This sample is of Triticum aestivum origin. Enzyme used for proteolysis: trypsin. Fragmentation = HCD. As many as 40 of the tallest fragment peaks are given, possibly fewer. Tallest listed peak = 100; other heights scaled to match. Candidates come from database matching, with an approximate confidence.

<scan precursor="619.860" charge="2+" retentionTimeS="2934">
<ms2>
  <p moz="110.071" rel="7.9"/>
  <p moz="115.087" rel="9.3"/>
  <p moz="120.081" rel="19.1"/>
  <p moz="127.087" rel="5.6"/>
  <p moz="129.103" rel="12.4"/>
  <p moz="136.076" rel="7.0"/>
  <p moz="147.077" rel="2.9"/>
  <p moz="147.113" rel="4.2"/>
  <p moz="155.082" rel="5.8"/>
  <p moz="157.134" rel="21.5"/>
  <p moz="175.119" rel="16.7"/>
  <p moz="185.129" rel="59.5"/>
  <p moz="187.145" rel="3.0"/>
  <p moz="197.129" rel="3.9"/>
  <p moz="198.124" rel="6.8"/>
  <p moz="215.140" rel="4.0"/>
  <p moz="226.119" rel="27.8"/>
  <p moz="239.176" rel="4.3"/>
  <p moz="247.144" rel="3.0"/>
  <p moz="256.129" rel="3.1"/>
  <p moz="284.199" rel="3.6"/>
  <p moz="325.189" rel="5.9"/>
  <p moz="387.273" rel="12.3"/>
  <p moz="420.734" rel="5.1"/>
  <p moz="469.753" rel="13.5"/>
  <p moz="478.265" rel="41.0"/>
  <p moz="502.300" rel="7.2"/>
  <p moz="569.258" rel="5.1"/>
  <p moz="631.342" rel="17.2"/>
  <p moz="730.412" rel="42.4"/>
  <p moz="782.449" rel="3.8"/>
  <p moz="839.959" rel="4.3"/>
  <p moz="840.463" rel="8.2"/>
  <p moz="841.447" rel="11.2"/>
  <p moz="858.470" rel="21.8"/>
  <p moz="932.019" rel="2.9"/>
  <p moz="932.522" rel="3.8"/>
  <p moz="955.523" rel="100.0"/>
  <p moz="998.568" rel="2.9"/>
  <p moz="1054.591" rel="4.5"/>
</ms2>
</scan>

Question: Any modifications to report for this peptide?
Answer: Modifications to report: none.

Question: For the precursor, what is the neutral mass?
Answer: The value is 1237.705 Da, the product of (m/z − 1.00728) and 2.

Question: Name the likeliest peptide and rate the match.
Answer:
  LAVPQVEDIVR (confident, 99%)

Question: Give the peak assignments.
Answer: 157.134 -> a2, 175.119 -> y1, 185.129 -> b2, 197.129 -> internal-VP, 198.124 -> internal-PQ-CO, 226.119 -> internal-PQ, 284.199 -> b3, 325.189 -> internal-VPQ, 387.273 -> y3, 420.734 -> y7-H2O(2+), 469.753 -> y8-NH3(2+), 478.265 -> y8(2+), 502.300 -> y4, 569.258 -> internal-PQVED, 631.342 -> y5, 730.412 -> y6, 840.463 -> y7-H2O, 841.447 -> y7-NH3, 858.470 -> y7, 955.523 -> y8, 1054.591 -> y9

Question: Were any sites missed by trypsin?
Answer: It has none.